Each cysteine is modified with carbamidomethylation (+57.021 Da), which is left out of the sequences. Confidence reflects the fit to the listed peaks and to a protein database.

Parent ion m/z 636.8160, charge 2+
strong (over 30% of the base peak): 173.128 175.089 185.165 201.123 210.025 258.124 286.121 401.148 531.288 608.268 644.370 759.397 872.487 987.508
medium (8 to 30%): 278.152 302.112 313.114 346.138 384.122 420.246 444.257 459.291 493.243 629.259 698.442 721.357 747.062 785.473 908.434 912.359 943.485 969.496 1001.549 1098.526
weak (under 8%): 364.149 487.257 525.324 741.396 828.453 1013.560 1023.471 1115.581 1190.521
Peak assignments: 444.257 -> y4, 531.288 -> y5, 644.370 -> y6, 759.397 -> y7, 872.487 -> y8, 987.508 -> y9, 286.121 -> b2, 401.148 -> b3, 629.259 -> b5, 741.396 -> y7-H2O, 969.496 -> y9-H2O, 384.122 -> b3-NH3, 258.124 -> a2, 173.128 -> internal LS-CO, 201.123 -> internal LS
Ranking:
  [+26.0157]-MQDIDLSATPR - 0.85
  anything else - 0.15
Error: -0.4 ppm | Explained intensity: 59% | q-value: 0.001 | Observed mass: 1271.617 Da

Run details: Species of origin: Salmo salar. Sample details: material: blood plasma. For digestion, trypsin was used. MS/MS acquired on Q Exactive.